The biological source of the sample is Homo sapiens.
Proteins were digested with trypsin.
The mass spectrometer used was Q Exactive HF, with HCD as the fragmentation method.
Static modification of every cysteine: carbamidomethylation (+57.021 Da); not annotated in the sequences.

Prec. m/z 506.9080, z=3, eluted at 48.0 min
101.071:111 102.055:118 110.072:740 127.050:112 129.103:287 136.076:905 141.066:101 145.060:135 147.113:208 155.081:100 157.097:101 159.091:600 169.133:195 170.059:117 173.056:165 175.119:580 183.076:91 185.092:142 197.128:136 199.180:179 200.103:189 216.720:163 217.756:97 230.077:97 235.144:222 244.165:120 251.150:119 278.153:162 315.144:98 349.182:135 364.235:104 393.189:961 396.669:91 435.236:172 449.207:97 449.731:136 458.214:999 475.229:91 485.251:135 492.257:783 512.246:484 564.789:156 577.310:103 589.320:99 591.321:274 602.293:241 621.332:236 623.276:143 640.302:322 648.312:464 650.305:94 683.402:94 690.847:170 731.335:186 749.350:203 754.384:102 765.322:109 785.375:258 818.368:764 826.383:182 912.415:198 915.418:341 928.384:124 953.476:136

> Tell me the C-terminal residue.
Arginine, R.

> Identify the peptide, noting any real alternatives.
DGGAQHAQYVGPYR (confidence 0.99)

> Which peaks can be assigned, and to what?
101.071 (imm(Q)), 110.072 (imm(H)), 136.076 (imm(Y)), 145.060 (a2), 173.056 (b2), 175.119 (y1), 230.077 (b3), 435.236 (y3), 475.229 (y4-NH3), 492.257 (y4), 591.321 (y5), 754.384 (y6), 765.322 (b8), 928.384 (b9), 953.476 (y8)
Likely also present: VPSEYTYR (2+, m/z 507.75): 197.128 (b2), 602.293 (y4), 731.335 (y5), 818.368 (y6), 915.418 (y7)